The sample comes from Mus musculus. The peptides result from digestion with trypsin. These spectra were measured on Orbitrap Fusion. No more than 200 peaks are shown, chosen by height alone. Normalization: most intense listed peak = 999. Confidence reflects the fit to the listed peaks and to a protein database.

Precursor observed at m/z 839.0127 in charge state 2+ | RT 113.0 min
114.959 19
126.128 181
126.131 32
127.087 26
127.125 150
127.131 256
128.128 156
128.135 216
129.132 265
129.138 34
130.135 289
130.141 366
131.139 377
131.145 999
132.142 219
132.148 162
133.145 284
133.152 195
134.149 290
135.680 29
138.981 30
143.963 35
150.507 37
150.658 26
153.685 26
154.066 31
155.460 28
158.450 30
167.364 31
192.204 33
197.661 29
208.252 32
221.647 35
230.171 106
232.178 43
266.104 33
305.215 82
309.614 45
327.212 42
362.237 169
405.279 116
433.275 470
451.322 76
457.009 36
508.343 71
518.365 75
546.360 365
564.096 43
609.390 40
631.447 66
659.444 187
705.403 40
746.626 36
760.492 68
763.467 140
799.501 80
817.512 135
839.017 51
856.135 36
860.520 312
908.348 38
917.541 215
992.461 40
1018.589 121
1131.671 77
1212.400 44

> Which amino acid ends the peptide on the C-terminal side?
K, that is, lysine.

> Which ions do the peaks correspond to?
y1 451.322 | y2 508.343 | y3 609.390 | y5 763.467 | y6 860.520 | y7 917.541 | y8 1018.589 | y9 1131.671 | b1 362.237 | b2 433.275 | b3 546.360 | b4 659.444 | b5 760.492 | b6 817.512 | b6-H2O 799.501 | a2 405.279 | a3 518.365 | a4 631.447 | parent²⁺ 839.017 | intact tag 305.215 | reporter ion 126.128 | reporter ion 126.131 | reporter ion 127.125 | reporter ion 127.131 | reporter ion 128.128 | reporter ion 128.135 | reporter ion 129.132 | reporter ion 129.138 | reporter ion 130.135 | reporter ion 130.141 | reporter ion 131.139 | reporter ion 131.145 | reporter ion 132.142 | reporter ion 132.148 | reporter ion 133.145 | reporter ion 133.152 | reporter ion 134.149

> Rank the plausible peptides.
(+304.21)-GAILTGPPGTGK(+304.21) (99%)

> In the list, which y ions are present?
y1, y2, y3, y5, y6, y7, y8 and y9.

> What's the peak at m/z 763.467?
m/z 763.467: y5, the last 5 residues (PGTGK), charge 1+.